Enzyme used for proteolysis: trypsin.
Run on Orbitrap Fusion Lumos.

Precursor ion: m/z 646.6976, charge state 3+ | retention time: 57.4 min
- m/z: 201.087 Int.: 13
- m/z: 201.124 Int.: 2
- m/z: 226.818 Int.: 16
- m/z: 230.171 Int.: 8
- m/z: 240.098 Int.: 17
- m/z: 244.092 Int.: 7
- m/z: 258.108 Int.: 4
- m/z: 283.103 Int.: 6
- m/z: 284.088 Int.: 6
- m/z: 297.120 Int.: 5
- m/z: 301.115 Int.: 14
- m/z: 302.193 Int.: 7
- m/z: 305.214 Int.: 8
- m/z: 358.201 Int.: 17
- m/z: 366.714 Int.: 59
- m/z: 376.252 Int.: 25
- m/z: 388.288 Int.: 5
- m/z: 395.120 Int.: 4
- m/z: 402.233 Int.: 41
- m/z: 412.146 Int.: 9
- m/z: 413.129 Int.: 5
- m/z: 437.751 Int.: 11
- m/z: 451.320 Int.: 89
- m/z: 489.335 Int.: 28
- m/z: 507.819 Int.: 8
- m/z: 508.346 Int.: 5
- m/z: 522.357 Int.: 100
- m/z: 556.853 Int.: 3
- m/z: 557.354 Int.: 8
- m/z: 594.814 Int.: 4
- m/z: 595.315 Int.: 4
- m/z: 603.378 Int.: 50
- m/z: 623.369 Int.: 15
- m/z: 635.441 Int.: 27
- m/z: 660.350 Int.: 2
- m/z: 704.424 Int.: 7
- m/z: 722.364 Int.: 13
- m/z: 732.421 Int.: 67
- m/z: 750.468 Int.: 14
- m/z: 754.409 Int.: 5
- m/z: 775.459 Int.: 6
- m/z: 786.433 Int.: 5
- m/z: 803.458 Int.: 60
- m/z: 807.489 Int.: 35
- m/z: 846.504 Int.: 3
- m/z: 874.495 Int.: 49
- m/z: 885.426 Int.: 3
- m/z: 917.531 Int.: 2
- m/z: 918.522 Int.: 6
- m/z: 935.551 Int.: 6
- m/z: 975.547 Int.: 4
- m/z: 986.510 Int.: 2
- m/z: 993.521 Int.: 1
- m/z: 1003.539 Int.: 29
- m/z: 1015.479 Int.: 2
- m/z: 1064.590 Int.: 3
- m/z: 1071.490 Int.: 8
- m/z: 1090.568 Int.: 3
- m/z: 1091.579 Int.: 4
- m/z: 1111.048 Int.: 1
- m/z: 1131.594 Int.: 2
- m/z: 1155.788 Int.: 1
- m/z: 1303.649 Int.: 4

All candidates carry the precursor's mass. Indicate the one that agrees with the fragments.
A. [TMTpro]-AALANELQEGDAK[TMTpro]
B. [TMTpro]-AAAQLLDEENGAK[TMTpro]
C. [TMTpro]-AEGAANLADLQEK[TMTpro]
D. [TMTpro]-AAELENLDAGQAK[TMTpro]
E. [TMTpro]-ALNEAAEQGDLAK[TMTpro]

The peptide is [TMTpro]-ALNEAAEQGDLAK[TMTpro] (E). Matches (b and y ions) = 5 for A, 3 for B, 2 for C, 3 for D and 16 for E.

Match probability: 99%
Annotated peaks: [(522.357, "y2"), (451.320, "y1"), (732.421, "b4"), (803.458, "b5"), (603.378, "b3"), (874.495, "b6"), (807.489, "y5"), (1003.539, "b7"), (489.335, "b2"), (635.441, "y3"), (376.252, "b1"), (240.098, "internal-EQ-H2O"), (750.468, "y4"), (301.115, "internal-QGD"), (201.087, "internal-EA"), (305.214, "cleaved tag"), (244.092, "internal-NE"), (704.424, "a4"), (918.522, "y6-NH3"), (775.459, "a5"), (935.551, "y6"), (786.433, "b5-NH3"), (258.108, "internal-EQ"), (1303.649, "b10"), (975.547, "a7"), (1064.590, "y7"), (846.504, "a6"), (986.510, "b7-NH3"), (1131.594, "b8"), (917.531, "y6-H2O")]